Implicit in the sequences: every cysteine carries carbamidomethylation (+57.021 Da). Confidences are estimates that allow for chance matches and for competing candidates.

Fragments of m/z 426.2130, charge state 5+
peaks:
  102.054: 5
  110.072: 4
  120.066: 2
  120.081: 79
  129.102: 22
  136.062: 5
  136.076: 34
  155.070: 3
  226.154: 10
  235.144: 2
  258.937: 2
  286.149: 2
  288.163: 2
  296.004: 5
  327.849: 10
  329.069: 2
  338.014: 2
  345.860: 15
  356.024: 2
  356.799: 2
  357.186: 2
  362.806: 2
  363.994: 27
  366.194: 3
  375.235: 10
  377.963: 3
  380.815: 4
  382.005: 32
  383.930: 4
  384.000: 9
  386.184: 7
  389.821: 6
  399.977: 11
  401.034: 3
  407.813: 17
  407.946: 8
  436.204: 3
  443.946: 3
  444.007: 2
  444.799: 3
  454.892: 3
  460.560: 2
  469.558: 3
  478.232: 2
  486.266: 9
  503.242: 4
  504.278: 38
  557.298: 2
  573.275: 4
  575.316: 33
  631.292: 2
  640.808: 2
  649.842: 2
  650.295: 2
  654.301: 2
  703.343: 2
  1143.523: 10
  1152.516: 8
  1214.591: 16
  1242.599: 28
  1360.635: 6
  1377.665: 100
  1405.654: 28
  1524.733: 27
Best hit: PKCPKCDKEVYFAERVT 0.98
Mods: only the fixed ones
Chemical formula: C93H147N25O28S2
Theoretical neutral mass: 2126.0289 Da
Mass error: -0.1 ppm
Intensity explained: 57%
Bond coverage: 9 of 16
From protein: Cysteine-rich protein 1 (Crip1, P63254)
Location: 2-18
Taxon: Mus musculus
Observed mass: 2126.029 Da
Residues whose order the peaks leave open: P1-K2, P4-E9, R15-V16
Fragment ions:
y1-H2O: 102.05
y1: 120.07
imm. F: 120.08
imm. Y: 136.08
b2: 226.15
int ER: 286.15
y5++: 288.16
int AER: 357.19
y3: 375.24
b3: 386.18
y4-H2O: 486.27
y4: 504.28
y5-H2O: 557.30
y5: 575.32
b11++: 703.34
b9: 1143.52
b10: 1242.60
a11: 1377.67
b11: 1405.65

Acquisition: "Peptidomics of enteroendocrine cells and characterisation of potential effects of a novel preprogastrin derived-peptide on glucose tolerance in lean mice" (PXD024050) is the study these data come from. The sample was sourced from Mus musculus. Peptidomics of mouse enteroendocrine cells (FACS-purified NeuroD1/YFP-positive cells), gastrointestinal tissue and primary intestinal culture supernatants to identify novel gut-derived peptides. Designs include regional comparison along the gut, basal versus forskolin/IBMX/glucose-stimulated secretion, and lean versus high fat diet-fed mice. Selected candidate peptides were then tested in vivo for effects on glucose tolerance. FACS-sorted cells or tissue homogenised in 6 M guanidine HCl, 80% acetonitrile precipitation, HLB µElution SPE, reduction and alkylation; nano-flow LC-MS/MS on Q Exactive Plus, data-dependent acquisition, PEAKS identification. The experiment did not involve protease digestion of the sample.